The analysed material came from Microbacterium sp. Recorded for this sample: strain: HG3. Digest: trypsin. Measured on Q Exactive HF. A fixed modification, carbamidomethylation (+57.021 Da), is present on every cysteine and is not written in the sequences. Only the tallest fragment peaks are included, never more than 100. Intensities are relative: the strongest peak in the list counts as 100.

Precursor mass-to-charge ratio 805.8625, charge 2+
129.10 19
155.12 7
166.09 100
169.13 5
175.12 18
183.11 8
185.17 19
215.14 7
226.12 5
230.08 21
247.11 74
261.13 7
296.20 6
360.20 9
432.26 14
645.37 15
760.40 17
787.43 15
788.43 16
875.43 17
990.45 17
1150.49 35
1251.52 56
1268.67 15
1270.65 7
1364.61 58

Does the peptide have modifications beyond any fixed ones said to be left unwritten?
Yes, the peptide bears oxidation on M2.

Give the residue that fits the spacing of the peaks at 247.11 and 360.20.
Gap 113.09: leucine or isoleucine (L/I), residue mass 113.08.

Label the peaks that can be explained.
175.12 y1, 183.11 b2-64, 215.14 int. LT, 247.11 b2, 261.13 int. M[+15.9949]L, 296.20 b3-64, 360.20 b3, 432.26 y4, 645.37 y6, 760.40 y7, 875.43 y8, 990.45 y9, 1150.49 y10, 1251.52 y11, 1364.61 y12

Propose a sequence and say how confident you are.
VM[+15.9949]LTCDDDNVGSIR
Assignment confidence: secure, 99%

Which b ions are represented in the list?
b2 and b3.

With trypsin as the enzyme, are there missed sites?
No.